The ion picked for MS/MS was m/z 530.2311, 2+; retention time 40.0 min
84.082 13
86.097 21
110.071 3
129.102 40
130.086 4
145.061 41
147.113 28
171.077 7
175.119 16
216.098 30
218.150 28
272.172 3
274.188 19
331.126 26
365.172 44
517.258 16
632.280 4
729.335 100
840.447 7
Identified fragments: 175.119 = y1; 272.172 = y2; 517.258 = y4; 632.280 = y5; 729.335 = y6; 365.172 = y6 2+; 145.061 = b2; 216.098 = b3; 331.126 = b4
Candidate: SGADPDMNPR
Confidence: 99%
Elemental formula: C41H66N14O17S; Mass error: +2.4 ppm; Share of listed intensity explained: 62%; Bond coverage: 7 of 9; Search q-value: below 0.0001; Species: Pseudomonas putida; Residues whose order the peaks leave open: S1-G2, M7-N8

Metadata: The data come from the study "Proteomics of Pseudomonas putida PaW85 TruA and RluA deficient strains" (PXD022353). The sample under study is from Pseudomonas putida KT2440. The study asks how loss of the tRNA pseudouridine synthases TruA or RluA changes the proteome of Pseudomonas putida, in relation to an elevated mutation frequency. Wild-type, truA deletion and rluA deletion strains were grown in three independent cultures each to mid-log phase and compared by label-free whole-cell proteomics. The sample: strain: PaW85 (KT2440 isogenic); material: whole cells; genotype: truA deletion; medium: M9 glucose + casamino acids; time: mid-log phase. Proteins were digested with trypsin. Measurements were performed with LTQ Orbitrap XL as the instrument.